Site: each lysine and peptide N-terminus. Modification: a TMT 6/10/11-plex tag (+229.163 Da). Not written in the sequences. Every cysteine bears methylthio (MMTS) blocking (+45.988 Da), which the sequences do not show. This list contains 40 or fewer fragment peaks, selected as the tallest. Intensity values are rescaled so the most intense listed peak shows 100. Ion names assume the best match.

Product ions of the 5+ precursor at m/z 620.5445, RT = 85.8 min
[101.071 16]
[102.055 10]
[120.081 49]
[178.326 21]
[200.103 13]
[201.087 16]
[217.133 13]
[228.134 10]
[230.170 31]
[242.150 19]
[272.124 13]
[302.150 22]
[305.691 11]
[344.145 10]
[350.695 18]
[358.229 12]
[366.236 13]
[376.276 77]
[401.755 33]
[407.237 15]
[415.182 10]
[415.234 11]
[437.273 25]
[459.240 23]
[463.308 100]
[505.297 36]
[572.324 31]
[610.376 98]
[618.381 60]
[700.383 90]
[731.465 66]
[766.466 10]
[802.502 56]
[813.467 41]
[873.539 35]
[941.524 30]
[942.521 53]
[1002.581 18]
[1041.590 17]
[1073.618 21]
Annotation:
101.071,immonium Q
102.055,immonium E
120.081,immonium F
201.087,internal AE
230.170,intact tag
272.124,internal AAE
302.150,internal PFG
305.691,y3(2+)
344.145,internal IDD
358.229,b1
376.276,y1
415.182,internal AIDD
415.234,internal IPFG
463.308,y2
505.297,b2
610.376,y3
618.381,b3
731.465,b4
766.466,y5
802.502,b5
873.539,b6
1002.581,b7
1073.618,b8
Best hit: QFLLAAEAIDDIPFGITSNSGVFSK
Confidence: 0.99
Molecular formula: C137[13C]8H226N30[15N]2O42
Calculated mass: 3097.6741 Da
Share of listed intensity explained: 63%
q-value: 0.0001
Source protein: Protein disulfide-isomerase (P4hb, P09103)
Species: Mus musculus
Measured neutral mass: 3097.686 Da
Order not fixed by the main ion series: I9-S20, G21-V22

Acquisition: The sample comes from Mus musculus. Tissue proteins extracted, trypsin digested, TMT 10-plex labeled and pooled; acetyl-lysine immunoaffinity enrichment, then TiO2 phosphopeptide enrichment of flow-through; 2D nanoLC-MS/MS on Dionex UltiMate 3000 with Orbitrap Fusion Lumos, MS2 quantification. Proteolytic enzyme: trypsin. Recorded on Orbitrap Fusion Lumos.